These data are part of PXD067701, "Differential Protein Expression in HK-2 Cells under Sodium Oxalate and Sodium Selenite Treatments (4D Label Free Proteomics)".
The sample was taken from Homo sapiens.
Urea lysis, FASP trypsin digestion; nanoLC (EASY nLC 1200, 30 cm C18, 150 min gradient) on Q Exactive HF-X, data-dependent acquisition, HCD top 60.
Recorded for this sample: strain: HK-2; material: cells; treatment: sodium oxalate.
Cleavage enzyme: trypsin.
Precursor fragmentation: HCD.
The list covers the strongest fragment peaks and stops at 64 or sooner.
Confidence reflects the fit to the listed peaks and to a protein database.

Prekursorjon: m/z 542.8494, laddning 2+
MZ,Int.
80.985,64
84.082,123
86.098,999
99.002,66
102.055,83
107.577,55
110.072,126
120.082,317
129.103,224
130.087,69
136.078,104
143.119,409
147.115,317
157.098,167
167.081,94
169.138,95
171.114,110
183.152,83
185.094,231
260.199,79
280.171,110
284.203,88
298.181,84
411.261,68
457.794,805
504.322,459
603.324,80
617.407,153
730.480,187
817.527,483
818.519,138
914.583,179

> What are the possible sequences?
GIPSLLPFLK
Estimated confidence: high, 99%

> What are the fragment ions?
immonium K-NH3 at 84.082 | immonium L/I at 86.098 | immonium F at 120.082 | y1-H2O at 129.103 | y1-NH3 at 130.087 | a2 at 143.119 | y1 at 147.115 | int PS-CO at 157.098 | int PS-H2O at 167.081 | b2 at 171.114 | int PS at 185.094 | y2 at 260.199 | int IPS at 298.181 | int IPSL at 411.261 | y8(2+) at 457.794 | y4 at 504.322 | y5 at 617.407 | y7 at 817.527 | y8 at 914.583

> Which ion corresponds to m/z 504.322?
The peak at m/z 504.322 is y4: the last 4 residues (PFLK), charge 1+.

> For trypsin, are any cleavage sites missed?
No missed cleavages.

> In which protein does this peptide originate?
Splicing factor 3B subunit 1 (SF3B1, O75533), residues 640 to 649.

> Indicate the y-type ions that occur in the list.
y1, y2, y4, y5, y7 and y8.